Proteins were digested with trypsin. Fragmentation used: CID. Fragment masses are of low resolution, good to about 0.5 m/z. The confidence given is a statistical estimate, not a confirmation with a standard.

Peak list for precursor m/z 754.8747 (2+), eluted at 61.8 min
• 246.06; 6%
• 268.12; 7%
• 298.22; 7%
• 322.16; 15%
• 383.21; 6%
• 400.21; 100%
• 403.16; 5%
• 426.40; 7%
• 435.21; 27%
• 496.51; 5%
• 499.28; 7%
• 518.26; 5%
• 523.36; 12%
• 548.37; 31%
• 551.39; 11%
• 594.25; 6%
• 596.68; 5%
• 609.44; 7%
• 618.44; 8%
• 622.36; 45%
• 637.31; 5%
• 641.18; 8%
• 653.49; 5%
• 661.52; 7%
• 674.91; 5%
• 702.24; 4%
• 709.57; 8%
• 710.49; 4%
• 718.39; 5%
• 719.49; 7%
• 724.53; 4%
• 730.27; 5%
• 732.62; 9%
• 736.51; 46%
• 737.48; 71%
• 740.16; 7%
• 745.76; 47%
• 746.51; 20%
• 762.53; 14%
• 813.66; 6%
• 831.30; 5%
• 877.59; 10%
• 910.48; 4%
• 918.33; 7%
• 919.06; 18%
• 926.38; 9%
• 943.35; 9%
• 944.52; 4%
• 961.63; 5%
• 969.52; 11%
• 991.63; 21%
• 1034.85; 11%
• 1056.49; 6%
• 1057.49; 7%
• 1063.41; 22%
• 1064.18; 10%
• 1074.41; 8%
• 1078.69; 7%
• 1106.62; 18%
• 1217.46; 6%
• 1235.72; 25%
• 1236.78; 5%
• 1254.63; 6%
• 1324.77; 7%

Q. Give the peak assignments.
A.
| m/z | ion |
|---|---|
| 322.16 | y2 |
| 435.21 | y3 |
| 548.37 | y4 |
| 661.52 | y5 |
| 762.53 | y6 |
| 877.59 | y7 |
| 991.63 | y8 |
| 496.51 | y8(2+) |
| 1106.62 | y9 |
| 1235.72 | y10 |
| 618.44 | y10(2+) |
| 674.91 | y11(2+) |
| 403.16 | b3 |
| 518.26 | b4 |
| 1074.41 | b9 |
| 1324.77 | b11 |
| 730.27 | b6-NH3 |
| 831.30 | b7-NH3 |
| 943.35 | b8-H2O |
| 1056.49 | b9-H2O |
| 1057.49 | b9-NH3 |
| 745.76 | prec-H2O(2+) |
| 1236.78 | y10 isotope |

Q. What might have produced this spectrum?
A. C[Carbamidomethyl]IEDNDTIIIHR[Label:13C(6)15N(4)] (prob. 99%)